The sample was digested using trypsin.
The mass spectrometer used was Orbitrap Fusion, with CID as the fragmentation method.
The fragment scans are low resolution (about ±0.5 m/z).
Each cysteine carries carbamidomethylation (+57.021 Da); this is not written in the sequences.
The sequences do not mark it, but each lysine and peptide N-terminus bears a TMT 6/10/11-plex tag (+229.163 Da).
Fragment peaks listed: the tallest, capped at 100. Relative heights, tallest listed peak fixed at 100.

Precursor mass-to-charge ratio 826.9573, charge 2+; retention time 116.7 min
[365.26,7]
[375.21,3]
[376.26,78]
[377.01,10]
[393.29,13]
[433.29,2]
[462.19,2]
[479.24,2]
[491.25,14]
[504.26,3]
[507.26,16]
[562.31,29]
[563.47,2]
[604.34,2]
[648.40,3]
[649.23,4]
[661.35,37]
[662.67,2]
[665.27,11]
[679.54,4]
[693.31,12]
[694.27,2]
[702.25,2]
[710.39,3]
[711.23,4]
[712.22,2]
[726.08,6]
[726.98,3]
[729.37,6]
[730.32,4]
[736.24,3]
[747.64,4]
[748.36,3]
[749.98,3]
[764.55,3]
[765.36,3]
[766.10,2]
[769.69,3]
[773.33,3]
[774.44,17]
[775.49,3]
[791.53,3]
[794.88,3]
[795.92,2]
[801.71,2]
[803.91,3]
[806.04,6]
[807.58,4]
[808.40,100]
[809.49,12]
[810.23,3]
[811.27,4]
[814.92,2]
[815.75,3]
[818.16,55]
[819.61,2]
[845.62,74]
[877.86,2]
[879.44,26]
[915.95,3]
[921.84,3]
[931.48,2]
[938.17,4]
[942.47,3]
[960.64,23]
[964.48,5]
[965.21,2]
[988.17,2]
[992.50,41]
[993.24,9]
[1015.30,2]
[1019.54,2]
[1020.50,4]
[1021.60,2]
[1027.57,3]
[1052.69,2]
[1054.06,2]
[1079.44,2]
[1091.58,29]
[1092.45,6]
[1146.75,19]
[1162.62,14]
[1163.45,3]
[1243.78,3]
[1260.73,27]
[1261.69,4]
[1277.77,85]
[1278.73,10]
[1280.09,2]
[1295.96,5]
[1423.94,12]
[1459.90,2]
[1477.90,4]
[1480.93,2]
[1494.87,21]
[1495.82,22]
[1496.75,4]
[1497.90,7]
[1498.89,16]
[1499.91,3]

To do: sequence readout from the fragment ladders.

Given a precursor m/z of 826.9573 and a charge of 2+, the neutral mass equals 1651.900 Da.

Reading from the C-terminal end, the y series starts at water plus a proton (19.018):
y1 376.26: +357.24 = K(+229.16)
y2 491.25: +114.99 = D
y3 562.31: +71.06 = A
y4 661.35: +99.04 = V
y5 774.44: +113.09 = L/I
y6 845.62: +71.18 = A
y7 960.64: +115.02 = D
y8 1146.75: +186.11 = W
y9 1260.73: +113.98 = N
Difference between MH+ and the last y ion: 392.18 = Y with the terminal +229.16

b series (read from the N-terminus; start 1.007, a proton):
b1 393.29: +392.28 = Y with the terminal +229.16
b2 507.26: +113.97 = N
b3 693.31: +186.05 = W
b4 808.40: +115.09 = D
b5 879.44: +71.04 = A
b6 992.50: +113.06 = L/I
b7 1091.58: +99.08 = V
b8 1162.62: +71.04 = A
b9 1277.77: +115.15 = D
Last b ion to whole peptide (MH+, less water): 357.13 = K(+229.16)

Record: peptide YNWDAIVADK, matched; mass 1651.898 Da, calculated. The masses do not tell L from I, so that choice is not read from the ladders.

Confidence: 99%
Interpreted peaks: 365.26 -> a1; 376.26 -> y1; 393.29 -> b1; 479.24 -> a2; 491.25 -> y2; 507.26 -> b2; 562.31 -> y3; 563.47 -> y3 isotope; 661.35 -> y4; 665.27 -> a3; 693.31 -> b3; 694.27 -> b3 isotope; 774.44 -> y5; 775.49 -> y5 isotope; 808.40 -> b4; 809.49 -> b4 isotope; 818.16 -> parent-H2O(2+); 845.62 -> y6; 879.44 -> b5; 942.47 -> y7-H2O; 960.64 -> y7; 964.48 -> a6; 992.50 -> b6; 1091.58 -> b7; 1092.45 -> b7 isotope; 1146.75 -> y8; 1162.62 -> b8; 1163.45 -> b8 isotope; 1260.73 -> y9; 1261.69 -> y9 isotope; 1277.77 -> b9; 1278.73 -> b9 isotope